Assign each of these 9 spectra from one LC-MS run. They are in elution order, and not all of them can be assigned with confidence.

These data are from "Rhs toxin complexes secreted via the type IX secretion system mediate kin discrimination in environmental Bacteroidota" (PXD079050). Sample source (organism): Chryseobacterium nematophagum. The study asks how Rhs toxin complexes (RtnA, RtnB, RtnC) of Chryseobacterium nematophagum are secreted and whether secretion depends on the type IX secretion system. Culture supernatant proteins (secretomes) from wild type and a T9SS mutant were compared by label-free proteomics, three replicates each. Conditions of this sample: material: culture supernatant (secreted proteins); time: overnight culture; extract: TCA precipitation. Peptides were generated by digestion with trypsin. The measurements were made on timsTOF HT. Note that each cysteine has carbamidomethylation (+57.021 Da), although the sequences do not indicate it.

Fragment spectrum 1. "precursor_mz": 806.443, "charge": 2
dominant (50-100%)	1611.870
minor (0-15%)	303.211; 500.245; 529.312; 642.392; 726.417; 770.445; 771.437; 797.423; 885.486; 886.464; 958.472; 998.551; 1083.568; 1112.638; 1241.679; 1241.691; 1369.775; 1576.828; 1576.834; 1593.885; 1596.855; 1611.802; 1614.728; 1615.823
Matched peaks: 303.211 (y2), 500.245 (b4), 529.312 (y4), 642.392 (y5), 726.417 (b6), 771.437 (y6), 797.423 (parent-H2O(2+)), 886.464 (y7), 1083.568 (b9), 1112.638 (y9), 1241.679 (y10), 1369.775 (y11), 1611.870 (parent)
Peptide: NQKEIIDQ(+0.98)IPEKR, 0.98
Monoisotopic mass: 1610.8628 Da | Bonds covered: 8 of 12 | Observed mass: 1610.871 Da

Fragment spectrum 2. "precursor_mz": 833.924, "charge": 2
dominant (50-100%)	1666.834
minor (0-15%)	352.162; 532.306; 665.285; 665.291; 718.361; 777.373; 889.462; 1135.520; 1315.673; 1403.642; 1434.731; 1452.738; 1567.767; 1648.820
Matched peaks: 352.162 (b3), 532.306 (y5), 665.291 (b6), 718.361 (y13-NH3(2+)), 889.462 (y8), 1135.520 (b10), 1315.673 (y12), 1403.642 (b13-H2O), 1434.731 (y13-H2O), 1452.738 (y13), 1567.767 (y14), 1666.834 (parent)
Peptide: VN(+0.98)HPSEILEDGQTVK, 0.90
Monoisotopic mass: 1665.8210 Da | Bonds covered: 6 of 14 | Observed mass: 1665.833 Da

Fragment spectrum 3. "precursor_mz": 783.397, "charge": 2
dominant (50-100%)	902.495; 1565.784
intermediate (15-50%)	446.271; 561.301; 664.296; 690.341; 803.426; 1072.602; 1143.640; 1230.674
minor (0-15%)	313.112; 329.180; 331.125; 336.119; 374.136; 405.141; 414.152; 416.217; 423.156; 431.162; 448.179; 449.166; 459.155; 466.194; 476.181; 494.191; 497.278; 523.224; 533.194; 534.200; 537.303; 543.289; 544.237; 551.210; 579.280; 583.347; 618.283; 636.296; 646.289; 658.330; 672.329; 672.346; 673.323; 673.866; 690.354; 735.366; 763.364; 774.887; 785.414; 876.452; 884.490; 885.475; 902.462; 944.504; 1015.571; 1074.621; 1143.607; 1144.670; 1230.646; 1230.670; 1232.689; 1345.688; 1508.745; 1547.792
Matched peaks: 329.180 (int(SAGI)), 331.125 (int(DSAG)), 336.119 (b3), 405.141 (b4-H2O), 423.156 (b4), 446.271 (y4), 466.194 (a5), 476.181 (b5-H2O), 494.191 (b5), 533.194 (b6-H2O), 551.210 (b6), 561.301 (y5), 636.296 (a7), 646.289 (b7-H2O), 664.296 (b7), 672.329 (y6-H2O), 673.323 (y6-NH3), 690.341 (y6), 735.366 (a8), 763.364 (b8), 774.887 (parent-NH3(2+)), 785.414 (y7-H2O), 803.426 (y7), 876.452 (b9), 884.490 (y8-H2O), 885.475 (y8-NH3), 902.495 (y8), 1015.571 (y9), 1072.602 (y10), 1143.640 (y11), 1230.670 (y12), 1345.688 (y13), 1508.745 (y14), 1565.784 (parent)
Peptide: GYDSAGIVLEN(+0.98)GNKK, 0.90
Monoisotopic mass: 1564.7733 Da | Bonds covered: 11 of 14 | Observed mass: 1564.779 Da

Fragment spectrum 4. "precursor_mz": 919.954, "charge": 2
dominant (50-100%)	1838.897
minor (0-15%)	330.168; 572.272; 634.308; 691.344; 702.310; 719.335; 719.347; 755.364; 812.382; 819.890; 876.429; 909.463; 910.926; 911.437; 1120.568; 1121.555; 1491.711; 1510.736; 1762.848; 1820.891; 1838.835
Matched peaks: 330.168 (b3), 572.272 (b5), 634.308 (y5), 691.344 (y11(2+)), 702.310 (b6-NH3), 719.335 (b6), 755.364 (y12(2+)), 819.890 (y13(2+)), 876.429 (y14(2+)), 909.463 (y7), 911.437 (parent-NH3(2+)), 1120.568 (y9), 1491.711 (y12-H2O), 1838.897 (parent)
Peptide: SLQ(+0.98)QNFPNFKQEETK, 0.95
Monoisotopic mass: 1837.8846 Da | Bonds covered: 8 of 14 | Observed mass: 1837.893 Da

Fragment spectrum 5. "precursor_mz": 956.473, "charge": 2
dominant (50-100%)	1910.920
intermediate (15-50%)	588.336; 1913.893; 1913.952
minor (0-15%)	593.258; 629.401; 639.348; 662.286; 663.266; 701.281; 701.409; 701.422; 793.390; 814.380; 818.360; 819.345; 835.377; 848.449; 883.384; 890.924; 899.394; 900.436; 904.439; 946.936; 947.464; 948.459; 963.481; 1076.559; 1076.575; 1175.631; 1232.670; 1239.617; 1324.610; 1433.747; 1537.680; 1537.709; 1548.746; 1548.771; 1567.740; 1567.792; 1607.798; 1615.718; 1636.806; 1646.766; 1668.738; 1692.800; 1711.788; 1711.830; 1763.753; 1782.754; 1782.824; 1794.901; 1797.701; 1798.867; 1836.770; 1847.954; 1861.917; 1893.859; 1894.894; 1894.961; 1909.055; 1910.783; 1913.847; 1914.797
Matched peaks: 588.336 (y6), 593.258 (b5), 662.286 (b6-H2O), 663.266 (b6-NH3), 701.422 (y7), 818.360 (b8-H2O), 819.345 (b8-NH3), 848.449 (y8), 890.924 (y17-H2O(2+)), 947.464 (parent-H2O(2+)), 963.481 (y9), 1076.559 (y10), 1175.631 (y11), 1232.670 (y12), 1324.610 (b12), 1433.747 (y14), 1548.746 (y15), 1711.830 (y16), 1798.867 (y17)
Peptide: ISYN(+0.98)NSGVLDM(+15.99)IPGSTVK, 0.90 or ISYNN(+0.98)SGVLDM(+15.99)IPGSTVK, 0.10
The doubt is over which residue is modified.
Monoisotopic mass: 1910.9295 Da | Bonds covered: 12 of 17 | Observed mass: 1910.931 Da

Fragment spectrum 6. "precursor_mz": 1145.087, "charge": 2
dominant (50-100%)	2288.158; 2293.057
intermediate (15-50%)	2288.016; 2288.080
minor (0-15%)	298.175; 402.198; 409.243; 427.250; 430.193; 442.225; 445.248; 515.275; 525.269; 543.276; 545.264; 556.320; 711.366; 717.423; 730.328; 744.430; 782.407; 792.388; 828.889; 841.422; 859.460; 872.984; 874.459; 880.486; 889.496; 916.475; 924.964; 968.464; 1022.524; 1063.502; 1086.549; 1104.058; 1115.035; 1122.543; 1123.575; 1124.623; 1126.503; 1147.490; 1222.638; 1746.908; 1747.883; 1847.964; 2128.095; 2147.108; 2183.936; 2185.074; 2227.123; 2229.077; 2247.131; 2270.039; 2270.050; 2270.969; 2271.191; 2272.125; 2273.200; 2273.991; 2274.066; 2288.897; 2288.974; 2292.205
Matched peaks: 442.225 (b5), 445.248 (y4), 525.269 (b6-H2O), 543.276 (b6), 711.366 (b8), 744.430 (y7), 782.407 (b9), 859.460 (y8), 968.464 (b11), 1022.524 (y9), 1123.575 (y10), 1222.638 (y11), 1746.908 (y17), 1847.964 (y18), 2147.108 (y21)
Peptide: AAEGITPAAGEVVTYN(+0.98)SVLAQAR, 0.98
Monoisotopic mass: 2288.1648 Da | Bonds covered: 12 of 22 | Observed mass: 2288.159 Da

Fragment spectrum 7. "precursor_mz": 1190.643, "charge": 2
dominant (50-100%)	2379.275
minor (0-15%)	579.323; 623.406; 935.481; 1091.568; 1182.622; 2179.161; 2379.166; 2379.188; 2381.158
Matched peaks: 579.323 (y5), 623.406 (b6), 935.481 (y18(2+)), 2179.161 (y21), 2379.275 (parent)
Peptide: LSPVLLGQIAATAAHQNDGAYIR isolated at M+1, 0.60
Observed mass: 2379.271 Da (M+1 peak)

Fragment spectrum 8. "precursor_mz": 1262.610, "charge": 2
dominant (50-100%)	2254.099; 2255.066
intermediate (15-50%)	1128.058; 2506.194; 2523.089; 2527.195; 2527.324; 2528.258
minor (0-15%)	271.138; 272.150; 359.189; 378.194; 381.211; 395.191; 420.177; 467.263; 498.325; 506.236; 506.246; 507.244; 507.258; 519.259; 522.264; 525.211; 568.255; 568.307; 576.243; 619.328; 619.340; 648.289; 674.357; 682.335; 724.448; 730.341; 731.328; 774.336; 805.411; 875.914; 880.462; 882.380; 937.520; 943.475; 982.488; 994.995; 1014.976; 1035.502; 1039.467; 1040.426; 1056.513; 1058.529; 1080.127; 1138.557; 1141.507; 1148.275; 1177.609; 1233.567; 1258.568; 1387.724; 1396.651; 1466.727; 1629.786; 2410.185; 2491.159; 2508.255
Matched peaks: 271.138 (b3), 359.189 (y3-H2O), 467.263 (b5), 506.246 (y4), 568.307 (b6), 619.328 (y5), 943.475 (b9), 1058.529 (b10), 1138.557 (y9), 1466.727 (y12), 2254.099 (y19), 2410.185 (y21)
Peptide: NGVPVTDFLDAEQQ(+0.98)QYVIEETK, 0.40 or NGVPVTDFLDAEQQQ(+0.98)YVIEETK, 0.25
The doubt is over which residue is modified.
Observed mass: 2523.205 Da

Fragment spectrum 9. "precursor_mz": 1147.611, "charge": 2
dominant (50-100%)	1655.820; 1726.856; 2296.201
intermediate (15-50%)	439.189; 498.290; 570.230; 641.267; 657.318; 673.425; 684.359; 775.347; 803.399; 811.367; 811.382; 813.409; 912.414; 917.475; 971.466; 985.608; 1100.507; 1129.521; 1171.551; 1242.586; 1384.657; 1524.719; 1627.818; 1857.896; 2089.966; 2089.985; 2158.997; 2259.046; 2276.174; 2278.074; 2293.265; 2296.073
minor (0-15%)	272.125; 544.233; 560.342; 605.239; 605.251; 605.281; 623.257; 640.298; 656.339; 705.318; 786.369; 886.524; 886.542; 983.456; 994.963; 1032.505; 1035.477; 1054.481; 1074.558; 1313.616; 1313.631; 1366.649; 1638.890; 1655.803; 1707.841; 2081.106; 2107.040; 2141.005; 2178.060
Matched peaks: 544.233 (b5), 560.342 (y5), 640.298 (b6-NH3), 657.318 (b6), 673.425 (y6), 786.369 (b7-H2O), 886.542 (y8), 917.475 (b8), 985.608 (y9), 1032.505 (b9), 1129.521 (b10-NH3), 2081.106 (y18)
Peptide: NVSN(+0.98)QIFLDNYVNVLNSLVK, 0.45 or NVSNQ(+0.98)IFLDNYVNVLNSLVK, 0.35 or N(+0.98)VSNQIFLDNYVNVLNSLVK, 0.10
The doubt is over which residue is modified.
Observed mass: 2293.207 Da